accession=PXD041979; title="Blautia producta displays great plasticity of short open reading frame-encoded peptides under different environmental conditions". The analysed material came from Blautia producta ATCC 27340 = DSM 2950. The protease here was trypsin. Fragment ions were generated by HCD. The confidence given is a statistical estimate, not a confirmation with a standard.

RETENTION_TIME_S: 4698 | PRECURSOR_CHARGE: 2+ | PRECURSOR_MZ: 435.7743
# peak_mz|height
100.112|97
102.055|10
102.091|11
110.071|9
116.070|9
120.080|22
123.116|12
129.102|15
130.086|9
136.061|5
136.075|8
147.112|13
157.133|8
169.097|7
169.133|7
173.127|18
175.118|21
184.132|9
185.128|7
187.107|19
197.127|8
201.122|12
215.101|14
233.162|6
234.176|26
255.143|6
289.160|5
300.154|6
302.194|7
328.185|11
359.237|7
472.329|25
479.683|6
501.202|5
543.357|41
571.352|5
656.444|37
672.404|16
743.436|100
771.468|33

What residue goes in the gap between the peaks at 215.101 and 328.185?
For a gap of 113.084, the match is leucine or isoleucine (L/I), with residue mass 113.084.

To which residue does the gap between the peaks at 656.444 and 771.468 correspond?
The residue matching the gap of 115.024 is aspartate (D), residue mass 115.027.

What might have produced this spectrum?
VDLAILAR (prob. 0.99)

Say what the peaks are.
175.118	y1
187.107	a2
215.101	b2
300.154	internal-DLA
328.185	b3
359.237	y3
543.357	y5
656.444	y6
771.468	y7

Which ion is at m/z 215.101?
mz=215.101; ion=b2; description=the first 2 residues (VD), charge 1+